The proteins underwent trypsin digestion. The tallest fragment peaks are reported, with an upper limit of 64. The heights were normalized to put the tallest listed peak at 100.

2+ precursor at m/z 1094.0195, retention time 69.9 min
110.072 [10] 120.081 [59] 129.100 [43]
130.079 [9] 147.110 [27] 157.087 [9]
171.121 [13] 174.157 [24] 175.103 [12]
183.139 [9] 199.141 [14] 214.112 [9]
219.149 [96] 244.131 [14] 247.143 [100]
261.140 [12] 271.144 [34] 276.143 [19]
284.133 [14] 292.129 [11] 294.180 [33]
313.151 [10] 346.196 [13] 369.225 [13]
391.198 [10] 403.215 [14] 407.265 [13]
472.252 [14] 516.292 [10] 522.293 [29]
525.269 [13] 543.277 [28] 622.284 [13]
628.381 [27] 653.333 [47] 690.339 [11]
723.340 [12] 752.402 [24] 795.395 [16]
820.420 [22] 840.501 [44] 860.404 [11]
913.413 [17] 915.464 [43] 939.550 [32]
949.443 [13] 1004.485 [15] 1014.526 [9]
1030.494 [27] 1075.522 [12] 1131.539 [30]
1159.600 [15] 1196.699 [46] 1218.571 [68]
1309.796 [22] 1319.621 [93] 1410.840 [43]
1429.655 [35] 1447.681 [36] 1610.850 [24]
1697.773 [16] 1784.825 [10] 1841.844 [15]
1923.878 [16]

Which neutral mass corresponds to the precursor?
Multiplying (m/z − 1.00728) by 2 gives a neutral mass of 2186.024 Da.

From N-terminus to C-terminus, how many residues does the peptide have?
A total of 19 residues.

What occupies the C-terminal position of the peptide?
Residue: lysine (K).

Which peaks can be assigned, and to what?
b2 = 247.14 | a2 = 219.15 | y11 = 1319.62 | y10 = 1218.57 | imm F = 120.08 | y5 = 653.33 | y7 = 915.46 | y12 = 1447.68 | y2 = 294.18 | y9 = 1131.54 | y4 = 522.29 | y8 = 1030.49 | y6 = 752.40 | y14 = 1697.77 | y17-NH3 = 1923.88 | y16 = 1841.84 | b5-H2O = 472.25 | int(VGS) = 244.13 | y3 = 407.27 | int(YQ) = 292.13

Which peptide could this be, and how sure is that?
FVVGSSYQTSTDYVMDIFK
Chance of being right: 99%
Other candidates: none

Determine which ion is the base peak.
m/z 247.143 is assigned as b2, that is, the first 2 residues (FV), charge 1+.

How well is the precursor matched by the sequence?
Theoretical m/z = 1094.0194, thus error = +0.1 ppm.